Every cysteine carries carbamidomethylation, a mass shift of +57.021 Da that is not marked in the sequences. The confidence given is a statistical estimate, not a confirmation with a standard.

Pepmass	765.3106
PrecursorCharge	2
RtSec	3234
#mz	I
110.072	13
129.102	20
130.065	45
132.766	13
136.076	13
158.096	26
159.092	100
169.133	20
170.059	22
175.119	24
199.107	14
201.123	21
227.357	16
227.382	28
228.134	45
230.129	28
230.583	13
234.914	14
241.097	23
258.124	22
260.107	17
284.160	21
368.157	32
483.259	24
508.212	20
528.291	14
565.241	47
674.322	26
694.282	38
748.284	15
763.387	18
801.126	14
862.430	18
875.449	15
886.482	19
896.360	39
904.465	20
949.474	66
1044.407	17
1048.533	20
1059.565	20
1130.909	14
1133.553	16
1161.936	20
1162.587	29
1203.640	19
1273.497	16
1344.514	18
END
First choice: WADNFMAEGCGGSK
Certainty: 0.90
Runners-up: none close
Formula: C64H92N18O22S2
Monoisotopic mass: 1528.6075 Da
Matched intensity: 25%
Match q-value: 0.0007
Protein: Solute carrier family 35 member F6 (SLC35F6, Q8N357)
Species: Homo sapiens
Order not shown by the fragments: W1-A2, D3-F5, M6-A7, G9-K14
Assignments:
- y1-H2O, 129.102
- Imm-W, 159.092
- a2, 230.129
- b2, 258.124
- y6, 565.241
- y7, 694.282
- y9, 896.360

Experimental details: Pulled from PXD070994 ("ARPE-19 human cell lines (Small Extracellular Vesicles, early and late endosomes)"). Organism: Homo sapiens. Sample conditions: strain: ARPE-19; material: late endosomes; genotype: wild type. Protease: trypsin. Instrument for these spectra: Q Exactive HF.